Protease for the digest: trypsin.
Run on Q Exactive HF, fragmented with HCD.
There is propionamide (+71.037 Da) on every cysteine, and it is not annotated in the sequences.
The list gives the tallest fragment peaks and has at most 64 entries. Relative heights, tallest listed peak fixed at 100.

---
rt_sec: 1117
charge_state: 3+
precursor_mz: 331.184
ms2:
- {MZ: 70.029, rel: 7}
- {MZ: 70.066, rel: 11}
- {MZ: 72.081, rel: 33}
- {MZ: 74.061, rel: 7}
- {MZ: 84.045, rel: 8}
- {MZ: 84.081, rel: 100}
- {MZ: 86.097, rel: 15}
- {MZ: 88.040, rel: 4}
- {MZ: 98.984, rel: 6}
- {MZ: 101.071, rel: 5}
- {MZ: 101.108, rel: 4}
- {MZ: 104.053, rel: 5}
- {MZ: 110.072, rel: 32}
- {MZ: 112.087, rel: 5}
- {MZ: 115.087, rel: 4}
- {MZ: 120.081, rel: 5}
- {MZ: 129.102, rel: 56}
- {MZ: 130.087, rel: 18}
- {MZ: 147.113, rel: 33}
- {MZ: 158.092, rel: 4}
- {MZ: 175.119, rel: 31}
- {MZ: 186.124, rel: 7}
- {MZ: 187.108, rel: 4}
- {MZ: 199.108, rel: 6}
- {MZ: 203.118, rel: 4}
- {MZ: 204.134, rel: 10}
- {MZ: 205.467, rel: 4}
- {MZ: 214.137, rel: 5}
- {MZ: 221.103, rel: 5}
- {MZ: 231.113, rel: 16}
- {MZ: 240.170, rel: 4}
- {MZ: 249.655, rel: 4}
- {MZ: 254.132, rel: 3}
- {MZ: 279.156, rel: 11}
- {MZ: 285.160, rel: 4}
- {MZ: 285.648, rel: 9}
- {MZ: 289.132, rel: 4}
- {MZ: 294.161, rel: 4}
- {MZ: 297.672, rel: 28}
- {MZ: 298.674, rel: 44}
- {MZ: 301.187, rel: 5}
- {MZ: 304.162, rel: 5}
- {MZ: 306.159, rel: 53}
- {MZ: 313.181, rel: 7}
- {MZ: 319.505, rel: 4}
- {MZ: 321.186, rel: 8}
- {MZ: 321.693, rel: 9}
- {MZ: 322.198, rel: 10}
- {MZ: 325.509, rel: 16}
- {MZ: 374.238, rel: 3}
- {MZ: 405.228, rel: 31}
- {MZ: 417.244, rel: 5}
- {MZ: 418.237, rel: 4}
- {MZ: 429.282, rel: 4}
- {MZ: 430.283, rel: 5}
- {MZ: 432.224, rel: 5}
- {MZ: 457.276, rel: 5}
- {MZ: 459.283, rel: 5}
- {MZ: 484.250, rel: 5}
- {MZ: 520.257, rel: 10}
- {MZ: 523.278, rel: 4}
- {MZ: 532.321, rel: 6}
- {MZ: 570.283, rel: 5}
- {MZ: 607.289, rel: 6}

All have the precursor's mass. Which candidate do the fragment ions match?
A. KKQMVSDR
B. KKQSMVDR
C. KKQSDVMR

Option C: KKQSDVMR. The number of matched b and y ions is 4 for A, 5 for B and 9 for C.

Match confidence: 99%
Peaks accounted for: immonium K-NH3 84.081; b2++ 129.102; y2 306.159; immonium V 72.081; y1 175.119; y3 405.228; precursor-NH3+++ 325.509; y4 520.257; b5-NH3++ 285.648; immonium Q-NH3 84.045; y5 607.289; y7++ 432.224; b5-NH3 570.283; immonium M 104.053; immonium Q 101.071; immonium R-NH3 112.087; y1-NH3 158.092; y2-NH3 289.132; b2-NH3 240.170; y3++ 203.118; immonium D 88.040; a1 101.108; b5++ 294.161